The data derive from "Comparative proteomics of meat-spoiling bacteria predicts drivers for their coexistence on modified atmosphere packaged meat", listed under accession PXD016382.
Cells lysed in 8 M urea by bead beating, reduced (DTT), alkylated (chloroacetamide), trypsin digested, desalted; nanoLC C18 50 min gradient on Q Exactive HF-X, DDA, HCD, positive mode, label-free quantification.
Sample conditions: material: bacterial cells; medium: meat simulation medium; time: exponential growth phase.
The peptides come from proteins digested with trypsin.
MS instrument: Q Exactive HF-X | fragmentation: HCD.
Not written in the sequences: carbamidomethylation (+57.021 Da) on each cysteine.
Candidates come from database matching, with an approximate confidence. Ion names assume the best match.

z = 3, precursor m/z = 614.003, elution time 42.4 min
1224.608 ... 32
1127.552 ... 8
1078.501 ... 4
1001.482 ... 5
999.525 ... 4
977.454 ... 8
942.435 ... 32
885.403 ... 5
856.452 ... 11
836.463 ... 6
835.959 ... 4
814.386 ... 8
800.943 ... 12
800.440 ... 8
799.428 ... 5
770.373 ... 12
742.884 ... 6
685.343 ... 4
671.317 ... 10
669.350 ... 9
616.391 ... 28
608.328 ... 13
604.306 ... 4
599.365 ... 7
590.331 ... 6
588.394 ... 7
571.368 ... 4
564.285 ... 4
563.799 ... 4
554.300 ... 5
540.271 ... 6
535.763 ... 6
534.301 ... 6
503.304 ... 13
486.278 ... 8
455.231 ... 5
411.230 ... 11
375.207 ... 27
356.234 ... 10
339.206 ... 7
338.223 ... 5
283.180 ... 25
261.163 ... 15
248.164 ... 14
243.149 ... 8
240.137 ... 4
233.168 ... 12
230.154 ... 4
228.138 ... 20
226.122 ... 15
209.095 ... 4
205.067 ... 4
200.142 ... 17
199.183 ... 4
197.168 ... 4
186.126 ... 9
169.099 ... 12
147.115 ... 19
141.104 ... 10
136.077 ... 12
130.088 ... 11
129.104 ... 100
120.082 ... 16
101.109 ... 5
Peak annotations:
  147.12 y1+
  248.16 y2+
  411.23 y3+
  540.27 y4+
  671.32 y5+
  885.40 y7+
  942.44 y8+
  535.76 y9++
  1127.55 y10+
  564.29 y10++
  1224.61 y11+
  669.35 y12++
  742.88 y13++
  799.43 y14++
  856.45 y15++
  243.15 b2+
  356.23 b3+
  503.30 b4+
  616.39 b5+
  129.10 y1-H2O+
  130.09 y1-NH3+
  230.15 y2-H2O+
  226.12 b2-NH3+
  338.22 b3-H2O+
  339.21 b3-NH3+
  486.28 b4-NH3+
  599.37 b5-NH3+
  101.11 a1+
  588.39 a5+
  608.33 precursor-NH3+++
  186.13 internal GK
  200.14 internal NI-CO
  228.14 internal NI
  233.17 internal IF-CO
  261.16 internal IF
  283.18 internal PGK
  375.21 internal NIF
  455.23 internal PGKGD
  554.30 internal PGKGDV
  120.08 immonium F
  136.08 immonium Y
Putative peptide: KNIFIPGKGDVMEYTK (prob. 99%)
Molecular formula: C84H134N20O24S
Intensity explained: 80%
Backbone bonds with an ion: 14 of 15
Source protein: Ribonuclease J (rnj, A0AAW9K6W0)
Protein positions: 408-423
Taxon: Carnobacterium maltaromaticum
Measured neutral mass: 1838.987 Da
Order not shown by the fragments: D10-V11